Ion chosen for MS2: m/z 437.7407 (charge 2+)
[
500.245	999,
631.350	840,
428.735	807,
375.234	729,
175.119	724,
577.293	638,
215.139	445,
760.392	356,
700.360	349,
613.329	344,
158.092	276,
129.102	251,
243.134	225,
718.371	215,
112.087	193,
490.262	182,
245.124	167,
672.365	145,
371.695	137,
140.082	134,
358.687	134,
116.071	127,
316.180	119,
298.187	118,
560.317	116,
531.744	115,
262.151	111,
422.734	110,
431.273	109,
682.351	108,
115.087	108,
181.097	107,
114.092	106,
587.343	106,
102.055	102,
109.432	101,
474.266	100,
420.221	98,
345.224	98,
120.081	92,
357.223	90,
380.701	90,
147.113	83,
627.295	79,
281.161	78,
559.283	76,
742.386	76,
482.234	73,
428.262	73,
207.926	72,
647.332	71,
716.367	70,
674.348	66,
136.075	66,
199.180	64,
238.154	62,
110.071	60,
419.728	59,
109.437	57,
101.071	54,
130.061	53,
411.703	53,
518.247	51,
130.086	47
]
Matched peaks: 112.09 = imm R-NH3 | 158.09 = y1-NH3 | 175.12 = y1 | 357.22 = b3 | 428.74 = parent-H2O^2 | 500.25 = y4-H2O | 672.37 = a6 | 674.35 = y5 | 682.35 = b6-H2O | 700.36 = b6
Peptide: LSRDDIR [very low, 30%]
Observed mass: 873.467 Da

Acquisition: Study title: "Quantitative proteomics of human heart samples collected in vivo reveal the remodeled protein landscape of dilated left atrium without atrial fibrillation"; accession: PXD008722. The sample derives from Homo sapiens. Experimental condition: material: right atrium biopsy; clinical group: mitral valve regurgitation; fraction: 9. Proteins were digested with trypsin. Spectra were acquired by HCD fragmentation; the instrument was Q Exactive.